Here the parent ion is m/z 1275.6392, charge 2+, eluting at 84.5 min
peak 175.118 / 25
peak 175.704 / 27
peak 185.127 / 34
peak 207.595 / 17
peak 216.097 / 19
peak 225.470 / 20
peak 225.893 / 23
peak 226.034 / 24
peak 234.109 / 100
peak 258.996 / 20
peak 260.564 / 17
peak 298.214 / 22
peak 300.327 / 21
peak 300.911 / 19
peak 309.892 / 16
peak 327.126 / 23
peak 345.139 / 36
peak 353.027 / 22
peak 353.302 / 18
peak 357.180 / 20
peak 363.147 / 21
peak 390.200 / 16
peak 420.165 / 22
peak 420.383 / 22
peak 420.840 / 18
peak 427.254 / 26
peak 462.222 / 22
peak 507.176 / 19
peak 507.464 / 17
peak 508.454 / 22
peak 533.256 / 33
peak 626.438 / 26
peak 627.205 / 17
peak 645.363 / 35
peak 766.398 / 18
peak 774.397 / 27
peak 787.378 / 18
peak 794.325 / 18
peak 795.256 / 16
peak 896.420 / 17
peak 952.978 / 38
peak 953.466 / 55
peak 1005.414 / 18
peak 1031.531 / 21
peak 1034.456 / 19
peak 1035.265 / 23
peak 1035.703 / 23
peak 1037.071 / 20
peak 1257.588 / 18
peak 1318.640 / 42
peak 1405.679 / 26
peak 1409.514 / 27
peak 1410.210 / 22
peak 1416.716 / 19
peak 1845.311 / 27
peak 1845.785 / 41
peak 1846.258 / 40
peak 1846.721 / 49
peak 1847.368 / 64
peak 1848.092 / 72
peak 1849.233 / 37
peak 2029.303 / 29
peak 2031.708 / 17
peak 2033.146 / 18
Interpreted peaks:
| m/z | ion |
|---|---|
| 234.109 | y(2) +SQ |
| 363.147 | y(3) +E |
| 462.222 | y(4) +V |
| 533.256 | y(5) +A |
| 953.466 | y(18)(2+) |
| 185.127 | b(2) +AI |
| 298.214 | b(3) +L |
| 427.254 | b(4) +E |
| 645.363 | b(6) +FA |
| 774.397 | b(7) +E |
| 1031.531 | b(9) +KE |
| 1405.679 | b(13) |
| 896.420 | b(17)(2+) |
| 952.978 | b(18)(2+) +L |
| 216.097 | y(2)-H2O |
| 345.139 | y(3)-H2O |
| 390.200 | internal LEF |
Top candidate: AILEFAEKEGMVSSGQNLLAVESQ
Confidence in the match: 0.99
Chemical formula: C110H180N28O39S; Precursor error: -1.8 ppm; Matched intensity: 32%; Bonds covered: 13 of 23; Protein's organism: Homo sapiens; Neutral mass: 2549.264 Da; Residues the ladder does not order: A1-I2, F5-A6, K8-E9, G10-S13, S14-N17, S23-Q24

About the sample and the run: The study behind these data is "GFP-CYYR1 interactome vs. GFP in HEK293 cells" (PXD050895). The sample was sourced from Homo sapiens. Experimental condition: strain: HEK293; material: cell lysate; extract: GFP-Trap affinity pull-down. Protein digestion was performed with trypsin. Setup: Q Exactive HF-X, HCD.